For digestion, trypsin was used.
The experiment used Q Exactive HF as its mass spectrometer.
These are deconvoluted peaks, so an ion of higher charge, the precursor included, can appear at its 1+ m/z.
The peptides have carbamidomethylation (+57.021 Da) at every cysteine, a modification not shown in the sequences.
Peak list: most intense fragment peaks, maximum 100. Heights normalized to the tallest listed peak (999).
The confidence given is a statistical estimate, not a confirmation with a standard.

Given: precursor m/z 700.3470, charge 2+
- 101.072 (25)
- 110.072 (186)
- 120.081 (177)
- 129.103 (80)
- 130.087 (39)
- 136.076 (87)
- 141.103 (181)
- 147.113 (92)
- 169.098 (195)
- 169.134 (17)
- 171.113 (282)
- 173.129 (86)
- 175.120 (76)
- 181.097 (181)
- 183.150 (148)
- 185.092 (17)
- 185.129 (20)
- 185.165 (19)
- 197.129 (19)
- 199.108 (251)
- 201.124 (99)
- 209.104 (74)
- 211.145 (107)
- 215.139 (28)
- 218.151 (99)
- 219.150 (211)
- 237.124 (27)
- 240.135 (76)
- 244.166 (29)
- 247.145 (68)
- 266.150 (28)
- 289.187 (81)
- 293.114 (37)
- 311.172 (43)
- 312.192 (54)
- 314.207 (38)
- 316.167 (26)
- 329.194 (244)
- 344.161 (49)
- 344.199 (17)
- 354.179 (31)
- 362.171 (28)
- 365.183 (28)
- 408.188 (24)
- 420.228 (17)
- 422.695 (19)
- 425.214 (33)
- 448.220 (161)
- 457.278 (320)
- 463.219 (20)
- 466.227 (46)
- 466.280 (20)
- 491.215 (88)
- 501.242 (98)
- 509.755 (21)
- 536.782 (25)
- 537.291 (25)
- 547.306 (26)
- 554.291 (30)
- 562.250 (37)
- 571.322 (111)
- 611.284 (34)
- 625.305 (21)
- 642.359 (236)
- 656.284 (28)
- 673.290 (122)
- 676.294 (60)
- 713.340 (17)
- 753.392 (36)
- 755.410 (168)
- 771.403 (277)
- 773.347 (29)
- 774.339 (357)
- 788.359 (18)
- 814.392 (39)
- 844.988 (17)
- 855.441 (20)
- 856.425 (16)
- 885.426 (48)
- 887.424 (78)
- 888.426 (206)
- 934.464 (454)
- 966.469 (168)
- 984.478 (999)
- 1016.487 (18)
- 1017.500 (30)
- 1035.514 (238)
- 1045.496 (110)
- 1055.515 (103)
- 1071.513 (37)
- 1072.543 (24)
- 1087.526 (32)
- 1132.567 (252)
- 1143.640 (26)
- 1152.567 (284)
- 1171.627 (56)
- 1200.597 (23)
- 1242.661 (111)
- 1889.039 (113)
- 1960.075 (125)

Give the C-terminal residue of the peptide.
Lysine, symbol K.

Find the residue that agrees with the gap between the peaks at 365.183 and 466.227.
Gap: 101.044 | Match: threonine (T) | Residue mass: 101.048

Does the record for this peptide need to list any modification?
Yes - cyclisation to pyroglutamate on the N-terminus.

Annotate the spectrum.
imm(Q) (101.072), y1-H2O (129.103), y1-NH3 (130.087), imm(Y) (136.076), y1 (147.113), y2-NH3 (201.124), y2 (218.151), a3 (240.135), y3 (289.187), int(PAAA) (311.172), int(PTY-H2O) (344.161), int(ANPA) (354.179), int(PTY) (362.171), b4 (365.183), b5-H2O (448.220), y5 (457.278), b5 (466.227), int(PTYE) (491.215), y6-NH3 (554.291), int(PTYEA) (562.250), y6 (571.322), b6-H2O (611.284), y7 (642.359), int(PTYEAN) (676.294), y8-H2O (753.392), y8 (771.403), y9 (934.464), y10-H2O (1017.500), y10 (1035.514), y11 (1132.567)

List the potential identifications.
1) (pyro)-QGVPTYEANPAAAK (prob. 99%)

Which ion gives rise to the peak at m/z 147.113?
m/z 147.113 is assigned as y1, that is, the last residue (K), charge 1+.

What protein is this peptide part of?
Transketolase (tkt, A0ABY3Z9W4), residues 548 to 561.

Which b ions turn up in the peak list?
b4 and b5.

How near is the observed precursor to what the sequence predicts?
Using the theoretical m/z of 700.3462, one obtains an error of +1.1 ppm.